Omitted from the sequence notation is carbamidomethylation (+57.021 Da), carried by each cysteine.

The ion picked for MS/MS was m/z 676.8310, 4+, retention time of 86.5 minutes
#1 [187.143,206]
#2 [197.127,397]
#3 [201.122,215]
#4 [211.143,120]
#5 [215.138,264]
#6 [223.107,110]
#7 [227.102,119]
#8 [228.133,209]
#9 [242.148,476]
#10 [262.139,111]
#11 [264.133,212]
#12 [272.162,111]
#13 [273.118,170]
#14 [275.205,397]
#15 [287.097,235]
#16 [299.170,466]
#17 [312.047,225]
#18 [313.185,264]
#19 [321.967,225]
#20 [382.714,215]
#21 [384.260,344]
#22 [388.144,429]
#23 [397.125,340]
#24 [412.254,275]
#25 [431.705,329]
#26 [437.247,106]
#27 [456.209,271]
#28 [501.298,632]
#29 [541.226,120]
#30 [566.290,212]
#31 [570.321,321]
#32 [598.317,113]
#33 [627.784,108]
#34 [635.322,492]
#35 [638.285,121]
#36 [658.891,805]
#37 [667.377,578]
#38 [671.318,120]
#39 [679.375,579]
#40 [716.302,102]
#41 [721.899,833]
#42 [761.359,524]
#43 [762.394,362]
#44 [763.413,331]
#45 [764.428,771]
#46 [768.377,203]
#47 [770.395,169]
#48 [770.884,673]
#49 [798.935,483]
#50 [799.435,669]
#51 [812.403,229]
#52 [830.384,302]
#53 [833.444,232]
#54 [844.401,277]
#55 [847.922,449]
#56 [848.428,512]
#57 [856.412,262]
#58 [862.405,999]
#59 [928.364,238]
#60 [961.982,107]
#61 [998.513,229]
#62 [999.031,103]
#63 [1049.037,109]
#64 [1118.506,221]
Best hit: AAVGLTGNDIAT(ph)PPNKELPPS(ph)PEKK [90%]
PTMs: phosphorylation on T12 and phosphorylation on S21; Calculated monoisotopic mass: 2703.2922 Da; Precursor error: +1.0 ppm; Intensity explained: 57%; From protein: Microtubule-associated protein 4 (Map4, Q5M7W5); Neutral mass: 2703.295 Da
Peak annotations: internal LT-CO at 187.143; internal LT-H2O at 197.127; internal LP at 211.143; internal LT at 215.138; internal PE at 227.102; internal AVG at 228.133; b3 at 242.148; internal TGN at 273.118; y2 at 275.205; internal GND at 287.097; b4 at 299.170; y7-H3PO4(2+) at 382.714; a5 at 384.260; internal TGND at 388.144; b5 at 412.254; y7(2+) at 431.705; internal PPNK at 437.247; y4 at 501.298; internal PPNKE at 566.290; b7 at 570.321; y6-H3PO4 at 667.377; internal PPNKEL at 679.375; y13-H3PO4(2+) at 721.899; y7-H3PO4 at 764.428; y13(2+) at 770.884; y14-H3PO4(2+) at 812.403; y15-H3PO4(2+) at 847.922; y15-H3PO4(2+)+i at 848.428; y7 at 862.405; y17-H3PO4(2+) at 961.982

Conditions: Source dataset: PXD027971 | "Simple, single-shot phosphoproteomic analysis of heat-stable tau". Species in the dataset: Macaca mulatta and Rattus norvegicus. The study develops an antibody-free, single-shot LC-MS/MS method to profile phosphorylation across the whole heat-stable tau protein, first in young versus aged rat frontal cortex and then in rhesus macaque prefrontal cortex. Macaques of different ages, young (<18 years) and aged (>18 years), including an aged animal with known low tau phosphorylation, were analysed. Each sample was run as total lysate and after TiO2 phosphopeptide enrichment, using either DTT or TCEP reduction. Digested with trypsin. Mass spectrometer: Q Exactive.